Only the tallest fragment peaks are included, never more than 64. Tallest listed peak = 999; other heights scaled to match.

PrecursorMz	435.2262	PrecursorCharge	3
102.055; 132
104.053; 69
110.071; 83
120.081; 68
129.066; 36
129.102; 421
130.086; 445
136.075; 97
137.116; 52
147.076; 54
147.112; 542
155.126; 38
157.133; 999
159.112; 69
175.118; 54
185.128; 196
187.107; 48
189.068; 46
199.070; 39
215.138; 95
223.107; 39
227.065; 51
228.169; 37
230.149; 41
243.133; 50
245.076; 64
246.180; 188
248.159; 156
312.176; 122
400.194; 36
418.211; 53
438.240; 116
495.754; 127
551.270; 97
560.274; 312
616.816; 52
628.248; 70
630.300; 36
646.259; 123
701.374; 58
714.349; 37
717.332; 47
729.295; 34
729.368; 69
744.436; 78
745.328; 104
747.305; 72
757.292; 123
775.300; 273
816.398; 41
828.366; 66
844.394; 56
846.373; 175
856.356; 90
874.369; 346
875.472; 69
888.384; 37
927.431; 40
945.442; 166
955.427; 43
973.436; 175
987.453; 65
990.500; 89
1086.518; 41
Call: ALEDMNREVVK (confidence 0.99)
Modified residues: none; Formula: C54H94N16O19S; Mass error: -2.6 ppm; From protein: Zinc finger protein ZPR1 (ZPR1, O75312); Species: Homo sapiens; Observed mass: 1302.657 Da
Peak identities: 102.06 imm. E | 104.05 imm. M | 129.10 y1-18 | 130.09 y1-17 | 147.11 y1 | 157.13 a2 | 185.13 b2 | 215.14 int. LE-28 | 227.07 int. ED-18 | 228.17 y2-18 | 243.13 int. LE | 245.08 int. ED | 246.18 y2 | 400.19 int. NRE | 438.24 y7^2 | 495.75 y8^2 | 551.27 y9-18^2 | 560.27 y9^2 | 616.82 y10^2 | 744.44 y6 | 875.47 y7 | 990.50 y8

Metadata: Organism: Homo sapiens. The protease used was trypsin. For these spectra the fragmentation method was HCD.